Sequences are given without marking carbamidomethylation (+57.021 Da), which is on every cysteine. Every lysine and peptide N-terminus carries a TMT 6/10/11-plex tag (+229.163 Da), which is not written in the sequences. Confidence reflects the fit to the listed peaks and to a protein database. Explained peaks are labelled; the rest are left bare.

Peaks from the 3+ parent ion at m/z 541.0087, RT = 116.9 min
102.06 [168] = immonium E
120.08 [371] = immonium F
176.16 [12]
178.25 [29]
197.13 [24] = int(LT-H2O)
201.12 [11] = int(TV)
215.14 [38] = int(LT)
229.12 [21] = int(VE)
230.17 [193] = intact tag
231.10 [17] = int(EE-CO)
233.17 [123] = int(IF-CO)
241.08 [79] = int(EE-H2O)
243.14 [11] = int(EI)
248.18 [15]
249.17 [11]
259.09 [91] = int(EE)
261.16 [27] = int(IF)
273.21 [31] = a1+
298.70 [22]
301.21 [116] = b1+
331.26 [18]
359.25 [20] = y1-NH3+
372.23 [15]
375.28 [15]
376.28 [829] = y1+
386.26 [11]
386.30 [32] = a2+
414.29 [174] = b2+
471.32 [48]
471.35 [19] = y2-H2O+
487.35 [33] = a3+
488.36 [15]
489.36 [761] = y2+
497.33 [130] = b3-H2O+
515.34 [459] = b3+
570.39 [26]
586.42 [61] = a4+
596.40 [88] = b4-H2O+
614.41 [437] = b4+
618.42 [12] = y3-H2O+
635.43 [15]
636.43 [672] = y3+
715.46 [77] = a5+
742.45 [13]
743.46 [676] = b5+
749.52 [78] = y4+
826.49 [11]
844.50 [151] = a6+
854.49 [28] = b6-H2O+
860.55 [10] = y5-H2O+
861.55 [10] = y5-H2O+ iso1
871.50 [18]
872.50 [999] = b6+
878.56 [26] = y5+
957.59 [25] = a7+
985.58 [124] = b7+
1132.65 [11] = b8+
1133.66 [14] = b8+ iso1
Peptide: ALTVEEIFLK
Certainty: very strong
Lower-ranked matches: none close
Modifications: only the fixed ones | Calculated mass: 1619.9904 Da | Precursor error: +8.6 ppm | Explained intensity: 96% | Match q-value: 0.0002 | Protein: Transposase (Dhaf_4711, B8FXV5) | Residues: 201-210 | Taxon: Desulfitobacterium hafniense | Precursor neutral mass: 1620.004 Da | Residues the ladder does not order: none

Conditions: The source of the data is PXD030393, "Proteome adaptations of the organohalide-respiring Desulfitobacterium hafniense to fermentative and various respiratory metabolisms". organism=Desulfitobacterium hafniense DCB-2. Experimental condition: strain: DCB-2; material: cells; extract: OFF-Gel peptide fraction; fraction: 02. For digestion, trypsin was used. Instrument and fragmentation method: Orbitrap Fusion Lumos, HCD.